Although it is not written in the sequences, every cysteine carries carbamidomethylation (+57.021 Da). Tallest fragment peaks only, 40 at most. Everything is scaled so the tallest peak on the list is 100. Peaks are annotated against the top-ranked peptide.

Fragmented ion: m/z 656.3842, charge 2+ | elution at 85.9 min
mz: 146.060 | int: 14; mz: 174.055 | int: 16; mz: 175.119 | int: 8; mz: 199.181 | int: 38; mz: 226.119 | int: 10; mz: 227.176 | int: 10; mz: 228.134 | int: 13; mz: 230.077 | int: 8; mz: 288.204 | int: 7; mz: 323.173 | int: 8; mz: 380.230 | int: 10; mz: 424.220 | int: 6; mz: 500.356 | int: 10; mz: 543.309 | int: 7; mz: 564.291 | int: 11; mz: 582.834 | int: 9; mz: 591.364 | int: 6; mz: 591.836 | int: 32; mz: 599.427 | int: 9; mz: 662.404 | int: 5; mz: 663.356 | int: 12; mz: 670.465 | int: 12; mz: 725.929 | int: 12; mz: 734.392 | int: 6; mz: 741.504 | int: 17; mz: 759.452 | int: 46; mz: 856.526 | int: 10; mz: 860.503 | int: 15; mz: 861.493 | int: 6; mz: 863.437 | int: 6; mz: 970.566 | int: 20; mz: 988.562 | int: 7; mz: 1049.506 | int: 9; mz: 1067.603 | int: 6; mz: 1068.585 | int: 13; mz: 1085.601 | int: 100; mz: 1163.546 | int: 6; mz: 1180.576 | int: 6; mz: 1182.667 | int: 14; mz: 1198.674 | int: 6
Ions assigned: 175.119 (y1 +R), 288.204 (y2 +L), 500.356 (y4 +LV), 599.427 (y5 +V), 670.465 (y6 +A), 741.504 (y7 +A), 856.526 (y8 +D), 970.566 (y9 +N), 1085.601 (y10 +D), 543.309 (y10^2+), 1198.674 (y11 +I), 227.176 (b2 +II), 1067.603 (y10-H2O), 1068.585 (y10-NH3), 199.181 (a2), 230.077 (int DN)
Candidate sequences: {"IIDNDAAVLVLR": 0.99}
Modifications: none | Theoretical neutral mass: 1310.7558 Da | Mass error: -1.5 ppm | Share of listed intensity explained: 50% | Bond coverage: 10 of 11 | Species: Ramazzottius varieornatus | Measured neutral mass: 1310.754 Da

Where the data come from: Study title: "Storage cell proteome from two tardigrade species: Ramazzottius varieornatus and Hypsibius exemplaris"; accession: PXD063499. The study's record names Ramazzottius varieornatus and Hypsibius exemplaris. Storage cells from 100 starved adults per replicate isolated in HBSS, filtered (35 µm), processed with iST kit (lysis, trypsin digestion); nanoLC C18 120 min gradient, Orbitrap Exploris 480 with FAIMS (CV -45/-60), DDA HCD. Sample conditions: material: storage cells; treatment: starved 48 h. The protease here was trypsin. How were the spectra acquired? On Orbitrap Exploris 480, using HCD.